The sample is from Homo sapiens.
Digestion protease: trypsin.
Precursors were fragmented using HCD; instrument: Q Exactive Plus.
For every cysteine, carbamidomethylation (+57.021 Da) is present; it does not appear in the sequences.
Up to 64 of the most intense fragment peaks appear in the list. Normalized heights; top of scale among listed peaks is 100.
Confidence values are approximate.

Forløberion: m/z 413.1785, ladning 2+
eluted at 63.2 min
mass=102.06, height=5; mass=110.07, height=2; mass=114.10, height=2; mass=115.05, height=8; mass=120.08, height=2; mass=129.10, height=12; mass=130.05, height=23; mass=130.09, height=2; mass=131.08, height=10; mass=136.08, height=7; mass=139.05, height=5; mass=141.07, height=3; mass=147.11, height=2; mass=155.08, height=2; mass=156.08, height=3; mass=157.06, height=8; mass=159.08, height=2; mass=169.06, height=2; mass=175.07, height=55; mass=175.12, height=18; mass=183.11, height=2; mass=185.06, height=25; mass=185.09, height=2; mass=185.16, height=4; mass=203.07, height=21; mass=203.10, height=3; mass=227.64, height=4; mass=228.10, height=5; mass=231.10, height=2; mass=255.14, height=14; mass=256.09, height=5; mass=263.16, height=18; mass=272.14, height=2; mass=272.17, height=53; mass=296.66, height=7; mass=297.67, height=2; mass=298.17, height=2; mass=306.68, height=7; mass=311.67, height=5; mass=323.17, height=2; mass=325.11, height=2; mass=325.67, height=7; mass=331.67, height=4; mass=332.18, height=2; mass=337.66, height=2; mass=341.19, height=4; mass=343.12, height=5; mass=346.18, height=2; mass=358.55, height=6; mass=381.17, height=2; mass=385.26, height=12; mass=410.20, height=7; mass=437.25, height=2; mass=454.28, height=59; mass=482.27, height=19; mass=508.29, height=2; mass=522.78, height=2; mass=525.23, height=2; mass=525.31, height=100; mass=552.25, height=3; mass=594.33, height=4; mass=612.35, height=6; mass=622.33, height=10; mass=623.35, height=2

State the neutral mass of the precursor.
824.342 Da = 2 × (m/z − 1.00728).

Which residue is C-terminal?
It is arginine (R).

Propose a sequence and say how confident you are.
- DSAS[Phospho]LPR [99%]

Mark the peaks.
131.08 [int(SA-CO)], 141.07 [int(SA-H2O)], 159.08 [int(SA)], 175.07 [a2], 175.12 [y1], 185.06 [b2-H2O], 203.07 [b2], 227.64 [y4-H3PO4++], 255.14 [y2-NH3], 256.09 [b3-H2O], 263.16 [y5-H3PO4++], 272.17 [y2], 306.68 [y6-H3PO4++], 343.12 [b4-H3PO4], 385.26 [y3], 454.28 [y4-H3PO4], 525.31 [y5-H3PO4], 552.25 [y4], 612.35 [y6-H3PO4]

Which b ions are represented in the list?
b2.

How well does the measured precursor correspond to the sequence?
That is an error of -0.6 ppm, since the calculated m/z is 413.1788.

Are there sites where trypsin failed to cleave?
None present.

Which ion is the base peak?
The ion at m/z 525.31 is y5-H3PO4, corresponding to the last 5 residues (ASLPR), charge 1+ after loss of phosphoric acid.